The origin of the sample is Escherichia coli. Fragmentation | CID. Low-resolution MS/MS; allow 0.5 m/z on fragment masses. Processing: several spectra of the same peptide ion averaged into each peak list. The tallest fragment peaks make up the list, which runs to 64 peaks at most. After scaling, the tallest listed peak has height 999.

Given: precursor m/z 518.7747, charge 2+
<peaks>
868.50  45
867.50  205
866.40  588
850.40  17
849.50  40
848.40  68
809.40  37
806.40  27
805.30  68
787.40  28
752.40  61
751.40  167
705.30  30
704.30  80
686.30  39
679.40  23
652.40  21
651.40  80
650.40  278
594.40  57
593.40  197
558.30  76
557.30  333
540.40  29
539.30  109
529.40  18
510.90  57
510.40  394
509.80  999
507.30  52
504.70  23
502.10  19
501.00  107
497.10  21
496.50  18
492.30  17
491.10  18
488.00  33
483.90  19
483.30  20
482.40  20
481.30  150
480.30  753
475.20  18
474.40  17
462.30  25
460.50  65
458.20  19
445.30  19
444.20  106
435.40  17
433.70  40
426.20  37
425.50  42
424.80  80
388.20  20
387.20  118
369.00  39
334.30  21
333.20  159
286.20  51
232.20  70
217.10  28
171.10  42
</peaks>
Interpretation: AVDTGIFTGR (confident)
Modifications: none
Chemical formula: C45H73N13O15
Calculated mass: 1035.5349 Da
Matched intensity: 78%
Explained peaks:
<peaks>
868.50  45 n/a
867.50  205 y8 iso1
866.40  588 y8
850.40  17 n/a
849.50  40 n/a
848.40  68 y8-H2O
809.40  37 n/a
806.40  27 n/a
805.30  68 n/a
787.40  28 b8-H2O
752.40  61 y7 iso1
751.40  167 y7
705.30  30 b7 iso1
704.30  80 b7
686.30  39 b7-H2O
679.40  23 n/a
652.40  21 n/a
651.40  80 y6 iso1
650.40  278 y6
594.40  57 y5 iso1
593.40  197 y5
558.30  76 b6 iso1
557.30  333 b6
540.40  29 b6-H2O iso1
539.30  109 b6-H2O
529.40  18 n/a
510.90  57 n/a
510.40  394 n/a
509.80  999 parent-H2O(2+)
507.30  52 n/a
504.70  23 n/a
502.10  19 n/a
501.00  107 n/a
497.10  21 n/a
496.50  18 n/a
492.30  17 n/a
491.10  18 n/a
488.00  33 n/a
483.90  19 n/a
483.30  20 y9(2+)
482.40  20 n/a
481.30  150 y4 iso1
480.30  753 y4
475.20  18 n/a
474.40  17 n/a
462.30  25 y4-H2O
460.50  65 n/a
458.20  19 n/a
445.30  19 b5 iso1
444.20  106 b5
435.40  17 n/a
433.70  40 y8(2+)
426.20  37 b5-H2O
425.50  42 n/a
424.80  80 n/a
388.20  20 b4 iso1
387.20  118 b4
369.00  39 n/a
334.30  21 n/a
333.20  159 y3
286.20  51 b3
232.20  70 y2
217.10  28 n/a
171.10  42 b2
</peaks>